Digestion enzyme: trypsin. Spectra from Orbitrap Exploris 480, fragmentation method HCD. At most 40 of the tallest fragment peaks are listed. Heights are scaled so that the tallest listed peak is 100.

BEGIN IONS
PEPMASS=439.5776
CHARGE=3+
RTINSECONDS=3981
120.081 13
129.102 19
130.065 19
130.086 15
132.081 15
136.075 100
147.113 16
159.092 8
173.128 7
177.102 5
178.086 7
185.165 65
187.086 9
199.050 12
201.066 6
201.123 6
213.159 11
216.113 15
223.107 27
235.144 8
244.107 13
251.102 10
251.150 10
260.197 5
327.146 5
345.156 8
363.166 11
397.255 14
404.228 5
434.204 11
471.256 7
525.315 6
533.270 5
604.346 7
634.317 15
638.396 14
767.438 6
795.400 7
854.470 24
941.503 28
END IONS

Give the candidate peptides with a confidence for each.
LVYSSELQHLK, probability 99%

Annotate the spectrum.
ion	m/z
y1-18	129.10
y1-17	130.09
immonium Y	136.08
y1	147.11
a2	185.17
b2	213.16
int YS-28	223.11
int YS	251.10
int HL	251.15
y2	260.20
y3	397.26
y8^2+	471.26
y4	525.32
y5	638.40
y6	767.44
y7	854.47
y8	941.50

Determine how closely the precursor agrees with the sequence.
theoretical_mz=439.5785; error=-2.0 ppm.